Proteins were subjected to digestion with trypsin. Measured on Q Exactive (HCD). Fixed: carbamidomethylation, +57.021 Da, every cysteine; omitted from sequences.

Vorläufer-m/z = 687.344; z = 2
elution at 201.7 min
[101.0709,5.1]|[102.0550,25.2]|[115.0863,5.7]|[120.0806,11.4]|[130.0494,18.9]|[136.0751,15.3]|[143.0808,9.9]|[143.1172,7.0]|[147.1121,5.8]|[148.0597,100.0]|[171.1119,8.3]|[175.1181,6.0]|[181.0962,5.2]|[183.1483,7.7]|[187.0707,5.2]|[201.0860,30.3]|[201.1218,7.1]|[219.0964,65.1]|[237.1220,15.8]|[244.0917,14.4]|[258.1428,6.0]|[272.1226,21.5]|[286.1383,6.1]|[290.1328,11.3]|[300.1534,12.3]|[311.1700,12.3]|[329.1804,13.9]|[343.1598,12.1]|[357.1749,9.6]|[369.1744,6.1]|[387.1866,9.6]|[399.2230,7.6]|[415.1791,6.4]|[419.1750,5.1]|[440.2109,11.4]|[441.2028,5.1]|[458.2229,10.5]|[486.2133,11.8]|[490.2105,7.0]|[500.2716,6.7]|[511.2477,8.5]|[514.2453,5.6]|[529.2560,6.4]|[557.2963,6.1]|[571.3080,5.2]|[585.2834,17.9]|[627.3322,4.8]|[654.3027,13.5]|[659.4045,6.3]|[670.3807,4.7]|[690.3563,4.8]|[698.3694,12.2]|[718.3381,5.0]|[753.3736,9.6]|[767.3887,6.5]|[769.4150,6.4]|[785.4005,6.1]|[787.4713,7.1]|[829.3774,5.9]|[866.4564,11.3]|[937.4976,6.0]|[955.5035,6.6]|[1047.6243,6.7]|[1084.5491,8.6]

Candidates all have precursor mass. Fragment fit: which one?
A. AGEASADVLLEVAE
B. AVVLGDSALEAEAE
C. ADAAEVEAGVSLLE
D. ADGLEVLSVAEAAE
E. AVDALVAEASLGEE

Answer: D, ADGLEVLSVAEAAE. Count the b and y ions that match: 2 for A, 5 for B, 2 for C, 14 for D and 5 for E.

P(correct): 0.99
What each peak is: y1 148.06; y2 219.10; y3 290.13; y4 419.18; y5 490.21; b2 187.07; b3 244.09; b4 357.17; b5 486.21; b6 585.28; b7 698.37; b8 785.40; b10 955.50; b11 1084.55; y1-H2O 130.05; y2-H2O 201.09; y3-H2O 272.12; b8-H2O 767.39; b9-H2O 866.46; b10-H2O 937.50; a4 329.18; a5 458.22; int AA-CO 115.09; int AA 143.08; int GL-CO 143.12; int GL 171.11; int LS 201.12; int SVA 258.14; int DGL 286.14; int GLE 300.15; int AEAA 343.16; int SVAE 387.19; int GLEV 399.22; int DGLE 415.18; immonium E 102.06